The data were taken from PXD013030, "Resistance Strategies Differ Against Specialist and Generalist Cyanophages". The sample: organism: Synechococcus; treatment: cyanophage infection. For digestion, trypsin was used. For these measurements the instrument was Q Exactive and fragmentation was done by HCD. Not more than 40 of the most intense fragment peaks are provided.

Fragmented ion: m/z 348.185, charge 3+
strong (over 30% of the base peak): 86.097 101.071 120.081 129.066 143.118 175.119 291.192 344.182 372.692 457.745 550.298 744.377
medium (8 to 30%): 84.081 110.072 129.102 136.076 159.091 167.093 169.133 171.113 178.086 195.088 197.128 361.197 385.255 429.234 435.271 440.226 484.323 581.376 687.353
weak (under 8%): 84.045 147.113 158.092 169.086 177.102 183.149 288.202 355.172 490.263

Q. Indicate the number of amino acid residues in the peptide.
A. The peptide has 10 residues.

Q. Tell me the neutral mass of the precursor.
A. 1041.533 Da, obtained as 3 × (m/z − 1.00728).

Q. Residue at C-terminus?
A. Arginine, written R.

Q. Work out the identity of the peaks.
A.
y1 175.12
y2 288.20
y3 435.27
y4 550.30
y5 687.35
y5++ 344.18
y6 744.38
y6++ 372.69
y7++ 429.23
y8++ 457.75
b2 129.07
a2 101.07
a3 158.09
int. GL-CO 143.12
int. GH-CO 167.09
int. GL 171.11
int. GH 195.09
imm L/I 86.10
imm H 110.07
imm F 120.08

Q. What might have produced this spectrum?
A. GAGLGHDFLR (99%)

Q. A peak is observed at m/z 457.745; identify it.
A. The peak at m/z 457.745 belongs to y8++, i.e. the last 8 residues (GLGHDFLR), charge 2+.

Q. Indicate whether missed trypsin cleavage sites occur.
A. No site was missed.